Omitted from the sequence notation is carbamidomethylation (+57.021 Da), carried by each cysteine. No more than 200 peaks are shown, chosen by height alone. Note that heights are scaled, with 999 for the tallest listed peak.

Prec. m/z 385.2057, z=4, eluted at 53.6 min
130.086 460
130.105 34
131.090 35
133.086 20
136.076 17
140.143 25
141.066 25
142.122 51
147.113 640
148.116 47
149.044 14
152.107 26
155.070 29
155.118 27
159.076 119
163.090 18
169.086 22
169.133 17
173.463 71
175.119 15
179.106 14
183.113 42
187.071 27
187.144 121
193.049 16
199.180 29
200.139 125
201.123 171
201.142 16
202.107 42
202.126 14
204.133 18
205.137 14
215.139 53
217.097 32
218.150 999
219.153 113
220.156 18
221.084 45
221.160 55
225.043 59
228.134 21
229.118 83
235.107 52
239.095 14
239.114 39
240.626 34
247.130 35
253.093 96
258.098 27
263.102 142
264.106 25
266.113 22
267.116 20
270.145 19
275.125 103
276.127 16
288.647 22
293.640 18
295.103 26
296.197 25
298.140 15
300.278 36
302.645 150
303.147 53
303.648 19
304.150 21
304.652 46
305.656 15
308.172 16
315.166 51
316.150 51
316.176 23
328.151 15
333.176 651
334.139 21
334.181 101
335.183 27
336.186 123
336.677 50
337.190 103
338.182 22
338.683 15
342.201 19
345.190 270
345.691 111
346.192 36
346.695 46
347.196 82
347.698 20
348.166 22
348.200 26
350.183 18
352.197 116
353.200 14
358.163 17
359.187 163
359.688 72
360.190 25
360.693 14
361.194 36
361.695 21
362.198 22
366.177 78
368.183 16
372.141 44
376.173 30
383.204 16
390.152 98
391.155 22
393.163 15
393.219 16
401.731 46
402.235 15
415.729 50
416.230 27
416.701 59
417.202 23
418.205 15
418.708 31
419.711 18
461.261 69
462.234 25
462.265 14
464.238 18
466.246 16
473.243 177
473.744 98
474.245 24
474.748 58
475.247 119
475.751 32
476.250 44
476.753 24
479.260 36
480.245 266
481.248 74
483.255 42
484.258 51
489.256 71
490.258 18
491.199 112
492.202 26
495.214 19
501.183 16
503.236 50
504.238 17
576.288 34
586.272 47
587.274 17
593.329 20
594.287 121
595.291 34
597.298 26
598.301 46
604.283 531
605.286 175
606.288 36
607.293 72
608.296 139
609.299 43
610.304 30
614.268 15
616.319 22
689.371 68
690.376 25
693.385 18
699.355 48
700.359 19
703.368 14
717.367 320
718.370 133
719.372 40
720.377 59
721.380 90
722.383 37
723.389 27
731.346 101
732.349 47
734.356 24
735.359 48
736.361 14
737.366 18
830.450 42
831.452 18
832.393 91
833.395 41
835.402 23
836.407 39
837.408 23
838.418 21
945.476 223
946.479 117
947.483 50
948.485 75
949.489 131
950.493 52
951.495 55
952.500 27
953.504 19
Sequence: LTHHDILDLFDAK (confident)
Formula: C70H108N18O21; Calculated monoisotopic mass: 1536.7936 Da; Precursor error: +0.0 ppm; Matched intensity: 65%; Bond coverage: 11 of 12; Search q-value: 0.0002; Measured neutral mass: 1536.794 Da
Ion assignments: 130.086 [y1-NH3], 131.090 [y1-NH3+i], 147.113 [y1], 148.116 [y1+i], 159.076 [internal DA-CO], 187.071 [internal DA], 187.144 [a2], 200.139 [y2-H2O], 201.123 [y2-NH3], 201.142 [y2-H2O+i], 202.126 [y2-NH3+i], 215.139 [b2], 218.150 [y2], 219.153 [y2+i], 220.156 [y2+2i], 229.118 [internal DI], 235.107 [internal FD-CO], 239.114 [internal TH], 240.626 [y4^2], 247.130 [internal HH-CO], 253.093 [internal HD], 263.102 [internal FD], 264.106 [internal FD+i], 275.125 [internal HH], 276.127 [internal HH+i], 293.640 [b5-H2O^2], 302.645 [b5^2], 303.147 [b5^2+i], 303.648 [b5^2+2i], 315.166 [y3-H2O], 316.150 [y3-NH3], 333.176 [y3], 334.139 [internal FDA], 334.181 [y3+i], 335.183 [y3+2i], 342.201 [internal DIL], 350.183 [b6-H2O^2], 352.197 [b3], 353.200 [b3+i], 358.163 [internal THH-H2O], 359.187 [b6^2], 359.688 [b6^2+i], 360.190 [b6^2+2i], 360.693 [b6^2+3i], 366.177 [internal HDI], 376.173 [internal THH], 390.152 [internal HHD], 391.155 [internal HHD+i], 415.729 [b7^2], 416.230 [b7^2+i], 461.261 [a4], 462.234 [y4-H2O], 462.265 [a4+i], 464.238 [b8-H2O^2], 473.243 [b8^2], 473.744 [b8^2+i], 474.245 [b8^2+2i], 479.260 [internal HDIL], 480.245 [y4], 481.248 [y4+i], 489.256 [b4], 490.258 [b4+i], 491.199 [internal THHD], 492.202 [internal THHD+i], 503.236 [internal HHDI], 504.238 [internal HHDI+i], 576.288 [a5], 586.272 [b5-H2O], 587.274 [b5-H2O+i], 593.329 [y5], 604.283 [b5], 605.286 [b5+i], 606.288 [b5+2i], 689.371 [a6], 690.376 [a6+i], 699.355 [b6-H2O], 700.359 [b6-H2O+i], 717.367 [b6], 718.370 [b6+i], 719.372 [b6+2i], 830.450 [b7], 831.452 [b7+i], 945.476 [b8], 946.479 [b8+i], 947.483 [b8+2i]

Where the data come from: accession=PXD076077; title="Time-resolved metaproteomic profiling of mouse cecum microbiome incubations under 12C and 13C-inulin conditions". Cecal microbial cells incubated anaerobically at 37 °C in 10-fold diluted Gifu medium with 4 g/l inulin or U-13C-inulin; proteins trypsin-digested; label-free DDA LC-MS/MS on Orbitrap Fusion. enzyme=trypsin. Measured on Orbitrap Fusion (HCD).